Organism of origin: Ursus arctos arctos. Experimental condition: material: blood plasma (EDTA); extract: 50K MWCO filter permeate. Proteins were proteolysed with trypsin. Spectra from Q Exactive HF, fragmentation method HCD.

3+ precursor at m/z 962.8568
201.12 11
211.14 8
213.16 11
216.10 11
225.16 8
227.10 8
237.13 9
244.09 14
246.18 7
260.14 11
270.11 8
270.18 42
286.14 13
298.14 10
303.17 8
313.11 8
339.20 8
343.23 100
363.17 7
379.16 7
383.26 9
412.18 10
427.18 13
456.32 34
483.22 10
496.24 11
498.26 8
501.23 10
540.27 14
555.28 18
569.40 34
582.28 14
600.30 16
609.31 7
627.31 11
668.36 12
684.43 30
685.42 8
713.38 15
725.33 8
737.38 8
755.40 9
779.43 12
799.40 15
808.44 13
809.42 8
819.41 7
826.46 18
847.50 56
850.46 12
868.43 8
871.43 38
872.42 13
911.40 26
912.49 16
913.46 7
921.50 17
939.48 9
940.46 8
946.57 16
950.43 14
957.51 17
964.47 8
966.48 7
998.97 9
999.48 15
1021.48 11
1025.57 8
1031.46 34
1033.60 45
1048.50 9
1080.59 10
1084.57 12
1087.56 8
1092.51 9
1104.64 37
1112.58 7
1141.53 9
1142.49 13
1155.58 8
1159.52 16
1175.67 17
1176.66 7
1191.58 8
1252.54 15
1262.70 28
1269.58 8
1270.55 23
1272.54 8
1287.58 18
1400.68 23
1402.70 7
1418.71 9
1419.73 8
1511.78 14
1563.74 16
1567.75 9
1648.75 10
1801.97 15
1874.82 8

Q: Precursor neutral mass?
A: Applying (m/z − 1.00728) × 3 yields 2885.549 Da.

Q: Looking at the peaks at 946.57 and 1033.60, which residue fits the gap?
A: The gap equals 87.03 and corresponds to serine (S), which has a residue mass of 87.03.

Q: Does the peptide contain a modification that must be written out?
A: Yes. Modification entry: deamidation on N22.

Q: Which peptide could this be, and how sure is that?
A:
1) AVDQSVLLMKPEAELSAASVYN[+0.9840]LLPVK | 99%

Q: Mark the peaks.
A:
y2 246.18
y3 343.23
y4 456.32
y5 569.40
y6 684.43
y7 847.50
y8 946.57
y9 1033.60
y10 1104.64
y11 1175.67
y12 1262.70
y17 1801.97
b3 286.14
b5 501.23
b6 600.30
b7 713.38
b8 826.46
b9 957.51
b14 1511.78
y15-H2O 2+ 779.43
b5-H2O 483.22
b6-H2O 582.28
b8-NH3 809.42
b9-H2O 939.48
b9-NH3 940.46
PEA internal 298.14
PEAE internal 427.18
PEAEL internal 540.27

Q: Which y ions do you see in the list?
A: y2, y3, y4, y5, y6, y7, y8, y9, y10, y11, y12 and y17.

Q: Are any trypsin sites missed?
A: There are none.

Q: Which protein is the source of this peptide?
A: Alpha-2-macroglobulin (A2M, A0A452R4E0, Ursus americanus), residues 621 to 647 (other genes whose proteins hold it: 2).